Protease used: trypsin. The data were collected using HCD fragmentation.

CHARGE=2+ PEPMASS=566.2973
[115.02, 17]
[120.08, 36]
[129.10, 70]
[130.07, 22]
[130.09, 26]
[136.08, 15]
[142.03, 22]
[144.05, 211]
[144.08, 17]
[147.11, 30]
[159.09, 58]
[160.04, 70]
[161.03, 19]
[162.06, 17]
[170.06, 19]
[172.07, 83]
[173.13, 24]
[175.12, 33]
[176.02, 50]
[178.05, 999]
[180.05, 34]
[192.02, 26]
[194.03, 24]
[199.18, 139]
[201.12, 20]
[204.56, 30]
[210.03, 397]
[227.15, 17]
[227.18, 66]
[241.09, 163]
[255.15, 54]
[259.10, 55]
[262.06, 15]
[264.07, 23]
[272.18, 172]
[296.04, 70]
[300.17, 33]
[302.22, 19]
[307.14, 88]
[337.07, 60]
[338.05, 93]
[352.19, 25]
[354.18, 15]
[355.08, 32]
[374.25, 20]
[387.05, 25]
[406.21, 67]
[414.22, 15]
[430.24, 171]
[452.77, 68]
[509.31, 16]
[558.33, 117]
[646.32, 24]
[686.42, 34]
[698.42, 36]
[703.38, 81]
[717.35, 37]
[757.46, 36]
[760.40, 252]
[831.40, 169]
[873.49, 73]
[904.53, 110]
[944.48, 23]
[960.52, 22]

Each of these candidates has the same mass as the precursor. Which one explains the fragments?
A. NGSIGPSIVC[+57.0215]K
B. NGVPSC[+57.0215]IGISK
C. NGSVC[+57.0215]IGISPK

A fits best. How many b and y ions does each candidate match? 10 for A, 3 for B and 5 for C.

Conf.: high, 99%
Annotated peaks: 147.11 [y1], 307.14 [y2], 406.21 [y3], 703.38 [y6], 352.19 [y6(2+)], 760.40 [y7], 873.49 [y8], 960.52 [y9], 172.07 [b2], 259.10 [b3], 129.10 [y1-H2O], 130.09 [y1-NH3], 241.09 [b3-H2O], 354.18 [b4-H2O], 144.08 [a2]